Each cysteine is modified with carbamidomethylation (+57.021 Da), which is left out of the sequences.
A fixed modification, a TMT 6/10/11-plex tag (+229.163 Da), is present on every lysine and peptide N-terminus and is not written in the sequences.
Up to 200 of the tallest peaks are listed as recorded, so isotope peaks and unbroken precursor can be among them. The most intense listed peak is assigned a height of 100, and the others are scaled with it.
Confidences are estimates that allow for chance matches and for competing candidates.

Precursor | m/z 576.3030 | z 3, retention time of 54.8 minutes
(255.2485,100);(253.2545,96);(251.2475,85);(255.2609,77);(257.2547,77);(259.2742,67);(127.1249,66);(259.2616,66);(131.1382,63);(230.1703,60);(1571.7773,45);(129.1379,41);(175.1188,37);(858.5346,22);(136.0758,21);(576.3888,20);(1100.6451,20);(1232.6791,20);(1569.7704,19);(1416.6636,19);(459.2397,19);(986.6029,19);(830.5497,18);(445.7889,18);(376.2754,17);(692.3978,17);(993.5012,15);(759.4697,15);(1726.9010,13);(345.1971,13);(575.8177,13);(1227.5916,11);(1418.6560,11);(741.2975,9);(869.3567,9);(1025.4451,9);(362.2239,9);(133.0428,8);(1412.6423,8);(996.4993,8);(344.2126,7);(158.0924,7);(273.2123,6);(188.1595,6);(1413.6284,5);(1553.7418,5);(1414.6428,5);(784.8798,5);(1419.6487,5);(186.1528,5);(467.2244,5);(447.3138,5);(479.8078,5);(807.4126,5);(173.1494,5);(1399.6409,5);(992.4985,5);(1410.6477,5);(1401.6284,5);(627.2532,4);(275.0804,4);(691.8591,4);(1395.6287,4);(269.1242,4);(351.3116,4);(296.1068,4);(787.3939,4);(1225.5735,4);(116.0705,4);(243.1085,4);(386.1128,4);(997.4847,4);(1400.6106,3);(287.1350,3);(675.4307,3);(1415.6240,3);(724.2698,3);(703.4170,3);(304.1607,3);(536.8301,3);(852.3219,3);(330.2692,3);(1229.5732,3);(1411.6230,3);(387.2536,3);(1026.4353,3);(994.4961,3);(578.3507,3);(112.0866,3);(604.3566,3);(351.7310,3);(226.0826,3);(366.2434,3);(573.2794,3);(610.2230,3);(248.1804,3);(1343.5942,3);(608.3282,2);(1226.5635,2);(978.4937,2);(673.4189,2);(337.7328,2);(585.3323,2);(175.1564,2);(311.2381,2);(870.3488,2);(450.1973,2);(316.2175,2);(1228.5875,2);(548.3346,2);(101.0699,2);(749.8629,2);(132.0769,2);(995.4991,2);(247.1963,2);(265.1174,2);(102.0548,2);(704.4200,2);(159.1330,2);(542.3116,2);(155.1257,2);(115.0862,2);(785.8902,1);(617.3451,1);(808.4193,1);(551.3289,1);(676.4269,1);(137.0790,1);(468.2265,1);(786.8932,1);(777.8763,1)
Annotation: Imm-Q = 101.0699, Imm-E = 102.0548, Imm-R-NH3 = 112.0866, tag reporter = 127.1249, tag reporter = 129.1379, tag reporter = 131.1382, Imm-C(cam) = 133.0428, Imm-Y = 136.0758, Imm-Y M+1 = 137.0790, y1-NH3 = 158.0924, y1 = 175.1188, cleaved tag = 230.1703, y2-NH3 = 287.1350, y2 = 304.1607, b1 = 345.1971, b2++ = 351.7310, y3-NH3 = 450.1973, y3 = 467.2244, y3 M+1 = 468.2265, b6-NH3++ = 542.3116, y4-NH3 = 610.2230, y4 = 627.2532, y9++ = 691.8591, y5-NH3 = 724.2698, y5 = 741.2975, b3 = 759.4697, y6-NH3 = 852.3219, y6 = 869.3567, b5 = 986.6029, y8 = 1025.4451, b6 = 1100.6451, precursor = 1726.9010
Sequence: DKGVQNCYER (0.99)
Modifications: only the fixed ones
Formula: C67[13C]8H121N19[15N]2O23S
Calculated monoisotopic mass: 1725.8874 Da
Bonds covered: 9 of 9
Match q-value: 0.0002
Observed mass: 1725.887 Da
Order not fixed by the main ion series: none

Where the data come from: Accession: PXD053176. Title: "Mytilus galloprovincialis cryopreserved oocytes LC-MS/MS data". The sample was sourced from Mytilus galloprovincialis. Recorded for this sample: material: oocytes; multiplexed conditions: seawater control, DMSO 1.5 M, ethylene glycol 1.5 M, each cryoprotectant with flash freezing or monitored slow freezing; fraction: 3. The digestion used trypsin. Mass spectrometer: LTQ Orbitrap Elite.